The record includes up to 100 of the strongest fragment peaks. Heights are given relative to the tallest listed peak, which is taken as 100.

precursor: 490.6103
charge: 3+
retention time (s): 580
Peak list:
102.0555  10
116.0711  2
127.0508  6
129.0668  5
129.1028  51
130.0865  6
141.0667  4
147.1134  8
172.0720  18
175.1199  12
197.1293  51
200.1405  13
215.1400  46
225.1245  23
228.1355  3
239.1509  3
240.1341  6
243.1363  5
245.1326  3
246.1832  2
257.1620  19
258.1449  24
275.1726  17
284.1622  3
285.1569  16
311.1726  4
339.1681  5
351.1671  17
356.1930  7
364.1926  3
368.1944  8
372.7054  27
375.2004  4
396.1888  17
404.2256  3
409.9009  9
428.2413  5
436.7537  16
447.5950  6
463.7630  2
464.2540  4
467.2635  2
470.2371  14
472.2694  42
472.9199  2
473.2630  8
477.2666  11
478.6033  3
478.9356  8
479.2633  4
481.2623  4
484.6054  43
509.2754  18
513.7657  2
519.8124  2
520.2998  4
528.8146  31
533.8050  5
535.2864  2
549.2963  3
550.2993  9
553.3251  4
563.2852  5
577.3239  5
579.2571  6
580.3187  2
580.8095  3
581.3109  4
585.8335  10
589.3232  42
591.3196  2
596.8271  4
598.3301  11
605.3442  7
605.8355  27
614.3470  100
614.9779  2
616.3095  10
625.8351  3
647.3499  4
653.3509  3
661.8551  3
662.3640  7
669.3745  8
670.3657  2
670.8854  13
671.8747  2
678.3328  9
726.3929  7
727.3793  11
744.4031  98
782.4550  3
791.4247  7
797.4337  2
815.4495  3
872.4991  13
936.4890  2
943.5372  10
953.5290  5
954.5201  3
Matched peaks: 614.3470 (y_11^2), 744.4031 (y_6), 129.1028 (y_1-H2O), 215.1400 (a_2), 484.6054 (precursor-H2O^3), 472.2694 (y_8^2), 589.3232 (b_11-H2O^2), 528.8146 (y_9^2), 372.7054 (y_6^2), 605.8355 (y_11-NH3^2), 258.1449 (y_2-NH3), 225.1245 (b_2-H2O), 257.1620 (y_2-H2O), 172.0720 (internal GN), 509.2754 (b_5-H2O), 275.1726 (y_2), 396.1888 (b_4-H2O), 285.1569 (internal LGN), 436.7537 (y_7^2), 470.2371 (internal PTRD), 200.1405 (internal AK), 670.8854 (y_12^2), 872.4991 (y_7), 727.3793 (y_6-NH3), 943.5372 (y_8), 585.8335 (y_10^2), 102.0555 (a_1), 409.9009 (y_11^3), 147.1134 (y_1), 726.3929 (y_6-H2O), 605.3442 (y_11-H2O^2), 356.1930 (internal GNLA), 662.3640 (b_12^2), 447.5950 (y_12^3), 130.0865 (y_1-NH3), 577.3239 (y_10-NH3^2), 243.1363 (b_2), 428.2413 (y_7-NH3^2), 520.2998 (y_9-NH3^2), 647.3499 (y_5), 364.1926 (y_6-NH3^2), 228.1355 (internal NL), 653.3509 (b_12-H2O^2), 519.8124 (y_9-H2O^2), 463.7630 (y_8-NH3^2)
ID: ELGNLAKPTRDQK - 99%
Molecular formula: C62H108N20O21; Monoisotopic mass: 1468.7998 Da; Error: +6.3 ppm; Bonds covered: 10 of 12; Source protein: Chaperonin GroEL (groEL, Q72AL6); Organism: Nitratidesulfovibrio vulgaris; Order not fixed by the main ion series: T9-D11

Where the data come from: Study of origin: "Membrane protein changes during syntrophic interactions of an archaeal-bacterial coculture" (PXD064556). Species in the dataset: Nitratidesulfovibrio vulgaris str. Hildenborough and Methanococcus maripaludis S2. Experimental condition: material: whole cells; medium: CCMA medium, anaerobic, 37 °C; time: stationary phase. Cleaved with trypsin. The instrument in this experiment was Orbitrap Exploris 480; ions were fragmented by HCD.